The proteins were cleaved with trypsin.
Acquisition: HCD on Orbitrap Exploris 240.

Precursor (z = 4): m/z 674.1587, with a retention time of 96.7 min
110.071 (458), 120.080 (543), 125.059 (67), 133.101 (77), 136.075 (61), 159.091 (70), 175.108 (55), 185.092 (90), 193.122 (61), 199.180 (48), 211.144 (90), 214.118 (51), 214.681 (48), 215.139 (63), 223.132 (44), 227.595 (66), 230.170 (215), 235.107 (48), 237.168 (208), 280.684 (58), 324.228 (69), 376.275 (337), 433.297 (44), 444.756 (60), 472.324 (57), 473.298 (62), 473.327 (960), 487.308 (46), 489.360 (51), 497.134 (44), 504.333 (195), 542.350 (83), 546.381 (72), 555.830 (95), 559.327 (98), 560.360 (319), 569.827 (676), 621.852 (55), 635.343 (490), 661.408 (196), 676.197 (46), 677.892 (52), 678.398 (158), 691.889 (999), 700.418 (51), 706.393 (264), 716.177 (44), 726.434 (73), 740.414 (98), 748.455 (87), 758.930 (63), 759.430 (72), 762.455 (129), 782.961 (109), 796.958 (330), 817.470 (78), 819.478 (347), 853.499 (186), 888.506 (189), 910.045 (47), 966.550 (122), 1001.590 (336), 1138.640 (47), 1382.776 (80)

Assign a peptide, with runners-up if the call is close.
(+229.16)-ELTLMALHMIPLILLTTSPK(+229.16)
How sure: very high

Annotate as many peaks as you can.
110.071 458 immonium H
120.080 543 unknown
125.059 67 unknown
133.101 77 unknown
136.075 61 unknown
159.091 70 unknown
175.108 55 unknown
185.092 90 internal-SP
193.122 61 unknown
199.180 48 unknown
211.144 90 internal-IP
214.118 51 unknown
214.681 48 unknown
215.139 63 internal-LT
223.132 44 unknown
227.595 66 unknown
230.170 215 intact tag
235.107 48 unknown
237.168 208 y2++
280.684 58 y3++
324.228 69 internal-IPL
376.275 337 y1
433.297 44 unknown
444.756 60 unknown
472.324 57 unknown
473.298 62 unknown
473.327 960 y2
487.308 46 unknown
489.360 51 unknown
497.134 44 unknown
504.333 195 unknown
542.350 83 y3-H2O
546.381 72 unknown
555.830 95 unknown
559.327 98 unknown
560.360 319 y3
569.827 676 b8++
621.852 55 unknown
635.343 490 b9++
661.408 196 y4
676.197 46 unknown
677.892 52 unknown
678.398 158 unknown
691.889 999 b10++
700.418 51 unknown
706.393 264 unknown
716.177 44 unknown
726.434 73 unknown
740.414 98 b11++
748.455 87 unknown
758.930 63 unknown
759.430 72 unknown
762.455 129 y5
782.961 109 unknown
796.958 330 b12++
817.470 78 b5
819.478 347 unknown
853.499 186 b13++
888.506 189 b6
910.045 47 b14++
966.550 122 unknown
1001.590 336 b7
1138.640 47 b8
1382.776 80 b10

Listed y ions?
y1, y2, y3, y4 and y5.

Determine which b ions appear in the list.
b5, b6, b7, b8, b9, b10, b11, b12, b13 and b14.